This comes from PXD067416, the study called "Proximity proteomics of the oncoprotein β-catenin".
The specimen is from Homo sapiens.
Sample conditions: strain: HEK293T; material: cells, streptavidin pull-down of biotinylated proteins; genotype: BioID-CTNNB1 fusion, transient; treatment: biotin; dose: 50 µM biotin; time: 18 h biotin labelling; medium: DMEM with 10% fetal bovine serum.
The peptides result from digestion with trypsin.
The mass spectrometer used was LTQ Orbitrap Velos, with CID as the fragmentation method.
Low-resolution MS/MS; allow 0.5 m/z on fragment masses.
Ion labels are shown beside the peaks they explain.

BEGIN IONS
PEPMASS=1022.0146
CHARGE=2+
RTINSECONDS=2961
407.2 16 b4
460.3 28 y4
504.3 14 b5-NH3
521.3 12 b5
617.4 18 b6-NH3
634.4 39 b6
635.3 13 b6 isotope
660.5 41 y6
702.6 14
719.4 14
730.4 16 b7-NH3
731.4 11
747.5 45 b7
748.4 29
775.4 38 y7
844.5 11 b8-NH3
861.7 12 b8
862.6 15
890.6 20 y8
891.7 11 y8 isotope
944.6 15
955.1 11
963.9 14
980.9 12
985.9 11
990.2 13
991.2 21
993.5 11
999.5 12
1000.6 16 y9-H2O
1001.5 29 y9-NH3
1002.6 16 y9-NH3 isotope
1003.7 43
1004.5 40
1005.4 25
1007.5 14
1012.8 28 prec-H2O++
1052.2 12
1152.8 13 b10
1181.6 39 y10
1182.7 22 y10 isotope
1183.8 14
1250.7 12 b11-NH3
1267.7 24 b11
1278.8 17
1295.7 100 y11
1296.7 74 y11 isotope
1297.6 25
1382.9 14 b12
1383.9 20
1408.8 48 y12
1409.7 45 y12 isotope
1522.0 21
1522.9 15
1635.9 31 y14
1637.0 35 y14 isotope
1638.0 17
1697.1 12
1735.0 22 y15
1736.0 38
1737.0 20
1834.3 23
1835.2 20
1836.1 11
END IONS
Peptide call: HAVVNLINYQDDAELATR as its M+1 isotope, 65% / HAVVNLIN[Deamidated]YQDDAELATR, 10% / HAVVN[Deamidated]LINYQDDAELATR, 10%
From protein: Catenin beta-1 (CTNNB1, P35222)
Position in protein: 134-151
Protein's organism: Homo sapiens
Observed mass: 2042.015 Da (M+1 peak)